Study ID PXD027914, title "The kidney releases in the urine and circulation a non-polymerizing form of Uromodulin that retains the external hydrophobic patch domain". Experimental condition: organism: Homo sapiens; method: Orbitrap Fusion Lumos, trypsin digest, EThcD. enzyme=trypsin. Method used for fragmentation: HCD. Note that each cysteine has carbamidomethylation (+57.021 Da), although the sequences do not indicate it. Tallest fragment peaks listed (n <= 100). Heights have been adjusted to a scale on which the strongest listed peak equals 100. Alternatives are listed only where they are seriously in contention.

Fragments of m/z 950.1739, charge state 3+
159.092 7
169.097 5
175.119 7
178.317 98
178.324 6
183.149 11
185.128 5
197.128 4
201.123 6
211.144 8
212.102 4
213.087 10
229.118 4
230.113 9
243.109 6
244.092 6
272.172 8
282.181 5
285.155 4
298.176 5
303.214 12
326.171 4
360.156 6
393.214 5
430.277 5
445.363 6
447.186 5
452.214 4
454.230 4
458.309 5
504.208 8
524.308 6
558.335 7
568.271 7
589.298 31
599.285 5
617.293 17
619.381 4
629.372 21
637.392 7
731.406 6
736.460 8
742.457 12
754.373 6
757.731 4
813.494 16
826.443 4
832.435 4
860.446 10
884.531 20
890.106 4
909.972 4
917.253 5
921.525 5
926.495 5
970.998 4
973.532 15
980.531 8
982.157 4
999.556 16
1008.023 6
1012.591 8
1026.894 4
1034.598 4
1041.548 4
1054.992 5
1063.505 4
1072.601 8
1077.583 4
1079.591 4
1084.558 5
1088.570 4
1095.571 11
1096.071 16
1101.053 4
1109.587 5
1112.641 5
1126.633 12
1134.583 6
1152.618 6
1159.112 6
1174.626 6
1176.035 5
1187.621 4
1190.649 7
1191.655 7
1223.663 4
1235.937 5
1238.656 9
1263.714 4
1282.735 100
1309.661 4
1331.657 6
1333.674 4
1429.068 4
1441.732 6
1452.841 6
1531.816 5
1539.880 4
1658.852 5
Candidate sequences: {"EAPILLVDEATAALDAENQAAIAQALAR": 0.99}
Molecular formula: C123H206N34O43
Monoisotopic mass: 2847.4978 Da
Matched intensity: 20%
Cleavages seen: 16 of 27
Measured neutral mass: 2847.500 Da
Order taken from the database: E1-L5, D8-E9, A10-T11, A13-L14, D15-E17, A25-A27
Assigned peaks: 629.372 (y6); 884.531 (y9); 813.494 (y8); 742.457 (y7); 1126.633 (y11); 1238.656 (y12-NH3); 1012.591 (y10); 980.531 (b9); 736.460 (b7); 175.119 (y1); 558.335 (y5); 637.392 (b6); 1441.732 (y14); 524.308 (b5); 1152.618 (b11); 393.214 (b4-H2O); 430.277 (y4); 282.181 (int API); 619.381 (b6-H2O); 1223.663 (b12)